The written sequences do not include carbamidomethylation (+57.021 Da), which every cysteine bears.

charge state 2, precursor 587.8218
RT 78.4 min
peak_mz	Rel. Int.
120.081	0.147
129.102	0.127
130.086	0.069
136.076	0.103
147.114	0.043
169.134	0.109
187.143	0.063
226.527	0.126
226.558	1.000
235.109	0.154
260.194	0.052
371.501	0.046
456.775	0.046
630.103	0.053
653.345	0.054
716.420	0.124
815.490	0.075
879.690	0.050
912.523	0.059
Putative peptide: DFPVEVVELK (confidence 99%)
Formula: C55H87N11O17 | Precursor mass error: +0.8 ppm | Share of listed intensity explained: 33% | Bonds covered: 5 of 9 | Measured neutral mass: 1173.629 Da
Assigned peaks:
120.081 immonium F
129.102 y1-H2O
130.086 y1-NH3
147.114 y1
235.109 a2
260.194 y2
456.775 y8++
716.420 y6
815.490 y7

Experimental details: The sample originates from Fomitopsis pinicola. The proteins underwent trypsin digestion. The measurements were made on Orbitrap Exploris 480.